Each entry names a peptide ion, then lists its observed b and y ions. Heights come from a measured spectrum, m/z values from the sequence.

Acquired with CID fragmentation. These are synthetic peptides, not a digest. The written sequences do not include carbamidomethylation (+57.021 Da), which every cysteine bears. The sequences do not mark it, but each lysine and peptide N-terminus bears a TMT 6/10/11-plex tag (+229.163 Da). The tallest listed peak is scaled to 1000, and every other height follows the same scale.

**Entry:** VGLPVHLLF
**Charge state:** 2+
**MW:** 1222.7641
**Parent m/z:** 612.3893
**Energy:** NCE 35
 m/z (Th)    Height assignment
  416.766      1000    b(6)^2
  473.308       944    b(7)^2
  499.344       167      b(3)
  529.313       500      y(4)
  695.465       389      b(5)
  832.524       111      b(6)

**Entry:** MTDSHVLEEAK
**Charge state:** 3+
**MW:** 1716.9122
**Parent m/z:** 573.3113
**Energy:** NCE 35
 m/z (Th)    Height assignment
  361.211        20      b(1)
  376.276       370      y(1)
  401.192       840    b(5)^2
  447.313       410      y(2)
  450.726      1000    b(6)^2
  459.279        30    y(6)^2
  462.258        50      b(2)
  507.268       620    b(7)^2
  527.808        30    y(7)^2
  576.355        10      y(3)
  577.285        70      b(3)
  628.838        30    y(9)^2
  636.311       490    b(9)^2
  664.317        80      b(4)
  671.829       300   b(10)^2
  705.398       510      y(4)
  801.376       180      b(5)
  818.482       620      y(5)
  900.445        80      b(6)
  917.551       120      y(6)
 1013.529        10      b(7)

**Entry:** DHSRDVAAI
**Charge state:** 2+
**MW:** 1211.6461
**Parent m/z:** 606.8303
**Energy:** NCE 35
 m/z (Th)    Height assignment
  203.139        10      y(2)
  345.197       600      b(1)
  363.198       100    b(4)^2
  373.245        30      y(4)
  420.712      1000    b(5)^2
  470.246       210    b(6)^2
  482.256        80      b(2)
  488.271        40      y(5)
  505.764       350    b(7)^2
  541.283       900    b(8)^2
  569.288        40      b(3)
  644.373        20      y(6)
  725.389        20      b(4)
  731.405        70      y(7)
  840.416        40      b(5)
  868.464       670      y(8)
  939.485        10      b(6)
 1010.522        30      b(7)
 1081.559        30      b(8)

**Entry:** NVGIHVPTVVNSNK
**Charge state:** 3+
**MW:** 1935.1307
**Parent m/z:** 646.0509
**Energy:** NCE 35
 m/z (Th)    Height assignment
  344.213        10      b(1)
  375.727       740    b(5)^2
  376.276       350      y(1)
  425.261       420    b(6)^2
  443.282        10      b(2)
  445.269        10    y(6)^2
  473.787        40    b(7)^2
  490.319       140      y(2)
  500.303        70      b(3)
  524.311       100    b(8)^2
  544.319      1000    y(8)^2
  573.845       170    b(9)^2
  577.351       220      y(3)
  593.853       170    y(9)^2
  613.387       390      b(4)
  623.379       270   b(10)^2
  680.401       180   b(11)^2
  691.394       460      y(4)
  723.917        90   b(12)^2
  750.446       290      b(5)
  780.938        50   b(13)^2
  790.462       340      y(5)
  849.514       870      b(6)
  889.530        90      y(6)
  990.578        30      y(7)
 1087.631       520      y(8)
 1186.699        20      y(9)

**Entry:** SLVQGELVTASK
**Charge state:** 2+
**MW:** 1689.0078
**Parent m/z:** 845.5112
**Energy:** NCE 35
 m/z (Th)    Height assignment
  317.202       320      b(1)
  376.276       250      y(1)
  430.286       600      b(2)
  463.308       490      y(2)
  529.355       900      b(3)
  534.345       490      y(3)
  635.393      1000      y(4)
  657.413       770      b(4)
  714.435       280      b(5)
  734.461       540      y(5)
  847.545        30      y(6)
  956.561       670      b(7)
  976.588       140      y(7)
 1033.609       960      y(8)
 1055.630       690      b(8)
 1156.677       250      b(9)
 1161.668       570      y(9)
 1227.715        80     b(10)
 1260.736       370     y(10)
 1314.747       100     b(11)
 1373.820        80     y(11)

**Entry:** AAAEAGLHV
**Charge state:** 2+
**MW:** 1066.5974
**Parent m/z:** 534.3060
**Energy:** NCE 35
 m/z (Th)    Height assignment
  255.145       220      y(2)
  301.207        10      b(1)
  368.229        10      y(3)
  372.244        10      b(2)
  425.251        20      y(4)
  443.282        10      b(3)
  475.766      1000    b(8)^2
  496.288       120      y(5)
  572.324       160      b(4)
  643.361        40      b(5)
  700.383       190      b(6)
  767.405        10      y(8)
  813.467       750      b(7)